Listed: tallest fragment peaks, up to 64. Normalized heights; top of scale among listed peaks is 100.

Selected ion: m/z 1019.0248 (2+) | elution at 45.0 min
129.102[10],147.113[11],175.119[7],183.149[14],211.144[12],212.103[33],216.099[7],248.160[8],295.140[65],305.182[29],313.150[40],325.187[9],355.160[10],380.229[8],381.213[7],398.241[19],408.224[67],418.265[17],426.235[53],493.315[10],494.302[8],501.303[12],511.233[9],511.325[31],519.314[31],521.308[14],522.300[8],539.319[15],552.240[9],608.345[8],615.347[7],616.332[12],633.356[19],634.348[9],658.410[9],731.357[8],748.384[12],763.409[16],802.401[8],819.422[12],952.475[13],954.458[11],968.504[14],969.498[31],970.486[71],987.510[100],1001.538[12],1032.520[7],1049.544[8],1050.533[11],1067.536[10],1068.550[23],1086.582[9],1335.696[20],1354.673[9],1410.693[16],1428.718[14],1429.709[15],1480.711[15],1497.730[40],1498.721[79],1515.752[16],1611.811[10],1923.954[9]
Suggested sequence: not identified
Observed mass: 2036.035 Da

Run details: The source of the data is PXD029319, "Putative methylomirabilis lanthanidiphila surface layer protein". The sample was taken from Candidatus Methylomirabilis lanthanidiphila. Recorded for this sample: material: enriched S-layer patches from bioreactor enrichment culture; medium: nitrite mineral medium with methane; extract: S-layer enrichment (SDS boiling, ultracentrifugation). Digestion of the proteins employed trypsin. Instrument of acquisition: Q Exactive.